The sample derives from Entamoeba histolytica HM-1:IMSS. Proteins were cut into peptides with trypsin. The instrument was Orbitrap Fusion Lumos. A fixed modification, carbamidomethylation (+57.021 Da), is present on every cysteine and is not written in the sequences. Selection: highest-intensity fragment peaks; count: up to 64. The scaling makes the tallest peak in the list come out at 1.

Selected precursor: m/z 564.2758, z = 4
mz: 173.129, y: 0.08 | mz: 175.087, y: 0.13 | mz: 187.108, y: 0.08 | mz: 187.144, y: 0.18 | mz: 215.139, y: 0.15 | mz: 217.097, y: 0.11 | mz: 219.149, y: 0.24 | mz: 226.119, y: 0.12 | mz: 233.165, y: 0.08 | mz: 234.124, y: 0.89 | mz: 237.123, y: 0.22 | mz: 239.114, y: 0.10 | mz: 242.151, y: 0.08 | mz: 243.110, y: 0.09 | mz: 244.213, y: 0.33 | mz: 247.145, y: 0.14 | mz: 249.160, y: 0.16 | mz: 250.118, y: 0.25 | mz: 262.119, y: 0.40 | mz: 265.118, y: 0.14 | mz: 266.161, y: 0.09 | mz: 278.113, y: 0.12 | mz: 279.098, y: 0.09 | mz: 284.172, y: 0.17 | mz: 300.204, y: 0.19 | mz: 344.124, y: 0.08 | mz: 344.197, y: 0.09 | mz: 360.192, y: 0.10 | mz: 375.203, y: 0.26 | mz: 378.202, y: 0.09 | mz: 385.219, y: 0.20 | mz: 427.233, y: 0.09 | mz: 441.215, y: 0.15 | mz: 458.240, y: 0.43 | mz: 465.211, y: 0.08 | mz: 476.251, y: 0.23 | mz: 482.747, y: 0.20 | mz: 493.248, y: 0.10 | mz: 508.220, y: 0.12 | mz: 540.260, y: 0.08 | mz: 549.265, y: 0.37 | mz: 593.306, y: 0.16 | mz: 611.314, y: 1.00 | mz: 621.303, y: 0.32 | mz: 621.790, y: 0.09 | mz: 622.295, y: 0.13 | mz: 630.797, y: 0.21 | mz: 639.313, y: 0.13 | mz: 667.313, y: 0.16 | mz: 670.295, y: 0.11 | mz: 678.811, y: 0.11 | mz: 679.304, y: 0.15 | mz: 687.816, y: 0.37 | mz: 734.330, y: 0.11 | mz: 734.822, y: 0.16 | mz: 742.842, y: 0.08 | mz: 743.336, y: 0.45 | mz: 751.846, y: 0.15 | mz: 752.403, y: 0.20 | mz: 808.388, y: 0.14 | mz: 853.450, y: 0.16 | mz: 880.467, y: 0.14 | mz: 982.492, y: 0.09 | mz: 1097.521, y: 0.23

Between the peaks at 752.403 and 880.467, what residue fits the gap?
Observed difference: 128.064. Matching residue: glutamine (Q). Residue mass: 128.059.

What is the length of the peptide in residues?
Residues: 18.

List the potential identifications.
NFLTYLQNYDENKPETHK
Chance of being right: 0.99

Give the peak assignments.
{"187.144": "LT-CO internal", "215.139": "LT internal", "234.124": "a2", "237.123": "TY-CO internal", "239.114": "TH internal", "242.151": "LQ internal", "243.110": "QN internal", "247.145": "y6+++", "250.118": "NY-CO internal", "262.119": "b2", "265.118": "TY internal", "266.161": "y2-H2O", "278.113": "NY internal", "279.098": "YD internal", "284.172": "y2", "360.192": "LTY-H2O internal", "375.203": "b3", "378.202": "LTY internal", "385.219": "y3", "427.233": "y7++", "458.240": "b4-H2O", "465.211": "PETH internal", "476.251": "b4", "482.747": "y8-H2O++", "540.260": "y9-H2O++", "549.265": "y9++", "593.306": "y5-H2O", "611.314": "y5", "621.303": "b5-H2O", "621.790": "y10-H2O++", "622.295": "y10-H2O++ M+1", "630.797": "y10++", "639.313": "b5", "678.811": "y11-H2O++", "679.304": "y11-NH3++", "687.816": "y11++", "742.842": "y12-H2O++", "743.336": "y12-NH3++", "751.846": "y12++", "752.403": "b6", "808.388": "y13++", "853.450": "y7", "880.467": "b7", "982.492": "y8", "1097.521": "y9"}

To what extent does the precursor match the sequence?
Referenced to the computed m/z of 564.2748, the error is +1.7 ppm.